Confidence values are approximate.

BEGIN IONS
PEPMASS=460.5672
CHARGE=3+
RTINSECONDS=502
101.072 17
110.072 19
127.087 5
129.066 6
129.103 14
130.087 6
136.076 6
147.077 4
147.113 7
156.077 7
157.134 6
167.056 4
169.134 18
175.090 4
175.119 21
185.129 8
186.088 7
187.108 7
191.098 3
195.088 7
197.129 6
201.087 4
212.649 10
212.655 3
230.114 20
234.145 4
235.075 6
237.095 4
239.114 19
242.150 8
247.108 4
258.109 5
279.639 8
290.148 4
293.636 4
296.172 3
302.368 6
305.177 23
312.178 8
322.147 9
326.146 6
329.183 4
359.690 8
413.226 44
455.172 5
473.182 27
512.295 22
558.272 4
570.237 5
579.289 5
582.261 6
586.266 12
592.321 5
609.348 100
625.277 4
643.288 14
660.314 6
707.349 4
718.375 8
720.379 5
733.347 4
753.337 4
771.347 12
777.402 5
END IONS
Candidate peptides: {"THSM(ox)LGQPVTHR": "99%"}
PTMs: oxidation on M4
Molecular formula: C57H94N20O18S
Cleavages seen: 10 of 11
Observed mass: 1378.680 Da
Residues the ladder does not order: T1-H2
Interpreted peaks: 101.072 immonium Q, 110.072 immonium H, 169.134 int PV-CO, 175.119 y1+, 186.088 int GQ, 197.129 int PV, 235.075 int SM(ox), 237.095 b4++, 239.114 b2+, 293.636 b5++, 296.172 y5-H2O++, 305.177 y5++, 312.178 y2+, 322.147 b6++, 326.146 b3+, 413.226 y3+, 455.172 b4-H2O+, 473.182 b4+, 512.295 y4+, 558.272 a5+, 579.289 b6-CH4SO+, 586.266 b5+, 592.321 y5-NH3+, 609.348 y5+, 625.277 b6-H2O+, 643.288 b6+, 707.349 b7-CH4SO+, 720.379 y6-NH3+, 753.337 b7-H2O+, 771.347 b7+, 777.402 y7-NH3+

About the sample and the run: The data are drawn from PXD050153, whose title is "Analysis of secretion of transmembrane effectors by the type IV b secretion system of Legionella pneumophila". Origin (species): Legionella pneumophila. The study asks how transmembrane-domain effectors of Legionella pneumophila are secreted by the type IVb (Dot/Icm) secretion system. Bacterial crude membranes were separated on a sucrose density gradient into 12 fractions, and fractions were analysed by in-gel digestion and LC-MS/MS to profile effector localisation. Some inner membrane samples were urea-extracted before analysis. Proteolysis: trypsin. Data were collected with HCD fragmentation on Q Exactive.